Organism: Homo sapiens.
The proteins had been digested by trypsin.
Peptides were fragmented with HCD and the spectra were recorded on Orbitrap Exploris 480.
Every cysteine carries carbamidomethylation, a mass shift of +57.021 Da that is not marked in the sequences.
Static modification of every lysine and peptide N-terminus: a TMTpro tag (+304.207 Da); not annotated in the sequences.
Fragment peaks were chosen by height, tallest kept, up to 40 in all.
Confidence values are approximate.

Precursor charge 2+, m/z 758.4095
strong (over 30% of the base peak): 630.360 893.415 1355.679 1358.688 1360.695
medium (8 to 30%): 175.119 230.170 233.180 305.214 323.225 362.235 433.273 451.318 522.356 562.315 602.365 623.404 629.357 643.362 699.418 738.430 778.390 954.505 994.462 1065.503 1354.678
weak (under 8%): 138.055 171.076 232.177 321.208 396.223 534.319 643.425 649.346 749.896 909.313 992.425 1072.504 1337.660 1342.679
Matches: {"QESEDTAK": 0.99}
Modified residues: only the fixed ones | Formula: C51[13C]14H108N12[15N]4O24 | Calculated mass: 1514.8073 Da | Precursor error: -1.9 ppm | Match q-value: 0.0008 | Protein: Tyrosine-protein phosphatase non-receptor type 6 (PTPN6, P29350) | Protein positions: 234-241 | Protein's organism: Homo sapiens
Identified fragments:
mz,ion
305.214,cleaved tag
433.273,b1
451.318,y1
522.356,y2
534.319,a2
562.315,b2
623.404,y3
649.346,b3
738.430,y4
749.896,precursor-NH3 2+
778.390,b4
893.415,b5
954.505,y6
994.462,b6
1065.503,b7